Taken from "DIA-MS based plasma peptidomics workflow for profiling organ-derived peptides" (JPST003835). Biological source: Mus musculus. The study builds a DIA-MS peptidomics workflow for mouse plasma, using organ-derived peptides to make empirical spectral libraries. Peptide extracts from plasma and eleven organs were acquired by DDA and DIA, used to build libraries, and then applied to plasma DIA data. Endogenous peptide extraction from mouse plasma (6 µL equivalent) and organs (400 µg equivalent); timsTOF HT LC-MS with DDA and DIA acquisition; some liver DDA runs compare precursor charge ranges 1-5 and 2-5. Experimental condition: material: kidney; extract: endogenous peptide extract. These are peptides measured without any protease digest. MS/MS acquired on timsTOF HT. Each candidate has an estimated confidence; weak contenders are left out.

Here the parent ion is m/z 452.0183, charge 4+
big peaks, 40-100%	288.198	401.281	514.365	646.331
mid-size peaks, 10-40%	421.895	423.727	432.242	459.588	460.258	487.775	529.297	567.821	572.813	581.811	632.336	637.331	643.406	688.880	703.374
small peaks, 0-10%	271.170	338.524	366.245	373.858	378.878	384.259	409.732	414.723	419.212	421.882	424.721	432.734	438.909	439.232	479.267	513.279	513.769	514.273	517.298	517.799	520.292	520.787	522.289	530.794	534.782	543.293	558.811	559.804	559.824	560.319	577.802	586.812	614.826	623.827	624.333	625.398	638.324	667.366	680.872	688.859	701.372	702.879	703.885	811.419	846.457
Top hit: EIRRYQKSTELLIR (very likely, 90%)
Modified residues: none | Molecular formula: C79H137N25O23 | Monoisotopic mass: 1804.0319 Da | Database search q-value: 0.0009 | Order not shown by the fragments: E1-Q6, S8-T9, I13-R14
Assigned peaks:
m/z 271.170: y2-NH3
m/z 288.198: y2
m/z 384.259: y3-NH3
m/z 401.281: y3
m/z 414.723: b6-H2O^2+
m/z 423.727: b6^2+
m/z 479.267: b7-NH3^2+
m/z 487.775: b7^2+
m/z 514.365: y4
m/z 522.289: b8-H2O^2+
m/z 572.813: b9-H2O^2+
m/z 581.811: b9^2+
m/z 625.398: y5-H2O
m/z 637.331: b10-H2O^2+
m/z 643.406: y5
m/z 646.331: b10^2+
m/z 701.372: b5-NH3
m/z 702.879: b11^2+
m/z 846.457: b6